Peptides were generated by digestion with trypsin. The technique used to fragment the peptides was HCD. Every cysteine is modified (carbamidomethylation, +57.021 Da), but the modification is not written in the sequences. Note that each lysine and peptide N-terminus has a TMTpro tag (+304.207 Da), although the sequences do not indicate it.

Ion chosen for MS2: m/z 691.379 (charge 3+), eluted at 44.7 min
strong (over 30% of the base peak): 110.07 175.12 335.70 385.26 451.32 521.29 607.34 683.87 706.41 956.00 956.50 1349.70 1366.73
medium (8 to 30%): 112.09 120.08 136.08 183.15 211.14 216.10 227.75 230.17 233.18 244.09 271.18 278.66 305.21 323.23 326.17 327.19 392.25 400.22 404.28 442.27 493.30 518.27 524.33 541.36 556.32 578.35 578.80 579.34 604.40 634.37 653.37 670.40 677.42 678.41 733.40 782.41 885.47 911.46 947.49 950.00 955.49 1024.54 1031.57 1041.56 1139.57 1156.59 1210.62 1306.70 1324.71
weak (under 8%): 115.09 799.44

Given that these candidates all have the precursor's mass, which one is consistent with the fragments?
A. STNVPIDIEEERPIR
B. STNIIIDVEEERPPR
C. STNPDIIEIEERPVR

Option A. Number of matched b and y ions: 20 for A, 5 for B and 5 for C.

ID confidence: confident, 99%
Interpreted peaks:
R-NH3 immonium: 112.09
y1+: 175.12
PI-CO internal: 183.15
PI internal: 211.14
TN internal: 216.10
y4++: 271.18
intact tag: 305.21
PID internal: 326.17
y5-NH3++: 327.19
y5++: 335.70
y3+: 385.26
b1+: 392.25
y6++: 400.22
b2+: 493.30
y8++: 521.29
y4-NH3+: 524.33
y4+: 541.36
y9++: 578.80
a3+: 579.34
b3+: 607.34
y5-NH3+: 653.37
y5+: 670.40
a4+: 678.41
y11++: 683.87
b4+: 706.41
y12++: 733.40
y6-NH3+: 782.41
y6+: 799.44
y7-NH3+: 911.46
y8-NH3+: 1024.54
b7+: 1031.57
y8+: 1041.56
y9-NH3+: 1139.57
y9+: 1156.59
y11-NH3+: 1349.70
y11+: 1366.73